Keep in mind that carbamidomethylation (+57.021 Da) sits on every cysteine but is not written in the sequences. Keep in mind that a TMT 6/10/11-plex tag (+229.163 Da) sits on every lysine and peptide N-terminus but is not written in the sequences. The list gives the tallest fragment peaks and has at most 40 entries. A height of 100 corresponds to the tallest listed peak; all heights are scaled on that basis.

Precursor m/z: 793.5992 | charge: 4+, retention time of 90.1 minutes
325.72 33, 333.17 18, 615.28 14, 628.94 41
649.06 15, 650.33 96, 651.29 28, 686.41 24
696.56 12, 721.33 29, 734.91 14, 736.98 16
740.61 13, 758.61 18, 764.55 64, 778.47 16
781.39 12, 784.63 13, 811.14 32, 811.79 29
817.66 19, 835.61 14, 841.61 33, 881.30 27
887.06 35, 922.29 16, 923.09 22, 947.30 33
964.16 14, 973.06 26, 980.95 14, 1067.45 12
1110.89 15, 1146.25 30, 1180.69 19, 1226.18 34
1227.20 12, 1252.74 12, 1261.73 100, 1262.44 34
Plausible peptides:
1) RFSDTCFLDTDGQATCDACAPGYTGR: firm
Modifications: only the fixed ones | Chemical formula: C128[13C]4H200N37[15N]O47S3 | Backbone bonds with an ion: 13 of 25 | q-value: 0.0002 | Protein: Basement membrane-specific heparan sulfate proteoglycan core protein (HSPG2, P98160) | Position in protein: 824-849 | Taxon: Homo sapiens | Neutral mass: 3170.368 Da | Residues the ladder does not order: R1-L8, D11-G12, P21-Y23, T24-R26
Identified fragments: y(6)++ 325.72 | y(3) 333.17 | b(8)++ 628.94 | y(6) 650.33 | y(6) 13C 651.29 | b(9)++ 686.41 | y(7) 721.33 | b(10)++ 736.98 | y(14)++ 764.55 | y(8) 881.30 | b(13)++ 887.06 | b(14)++ 922.29 | b(15)-H2O++ 964.16 | b(15)++ 973.06 | y(10) 1067.45 | b(17)++ 1110.89 | b(18)++ 1146.25 | b(19)++ 1226.18 | b(20)-H2O++ 1252.74 | b(20)++ 1261.73

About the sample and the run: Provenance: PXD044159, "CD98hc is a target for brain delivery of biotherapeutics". Species of origin: Homo sapiens. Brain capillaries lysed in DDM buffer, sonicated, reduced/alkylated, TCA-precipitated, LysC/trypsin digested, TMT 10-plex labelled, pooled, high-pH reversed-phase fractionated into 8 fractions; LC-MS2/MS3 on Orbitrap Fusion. Proteins were cut into peptides with trypsin. The fragmentation method was CID, and the measurements were made on Orbitrap Fusion. Fragments were measured at unit resolution, so match them within 0.5 m/z.